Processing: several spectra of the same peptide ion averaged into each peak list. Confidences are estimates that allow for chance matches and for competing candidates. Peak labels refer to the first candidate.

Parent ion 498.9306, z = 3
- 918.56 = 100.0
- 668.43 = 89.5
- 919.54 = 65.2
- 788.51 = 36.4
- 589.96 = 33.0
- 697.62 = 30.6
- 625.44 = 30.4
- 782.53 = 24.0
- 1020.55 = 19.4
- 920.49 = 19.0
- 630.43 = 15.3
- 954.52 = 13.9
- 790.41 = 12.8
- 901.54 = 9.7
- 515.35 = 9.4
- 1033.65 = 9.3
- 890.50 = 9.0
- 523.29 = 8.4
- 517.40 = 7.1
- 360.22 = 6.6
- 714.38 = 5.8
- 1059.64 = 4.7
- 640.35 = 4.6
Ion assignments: 668.43 is y5, 918.56 is y7, 589.96 is y9^2, 697.62 is y11^2, 714.38 is b6, 901.54 is y7-NH3, 919.54 is y7 13C
Sequence: TTNFLHLYMINK
Confidence in the match: strong, 90%
Other possibilities: nothing close
PTMs: none; Molecular formula: C69H107N17O18S; Intensity explained: 59%; Backbone bonds with an ion: 5 of 11

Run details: The sample was taken from Zea mays. Tandem mass spectra were obtained by HCD. Fragments were measured at unit resolution, so match them within 0.5 m/z.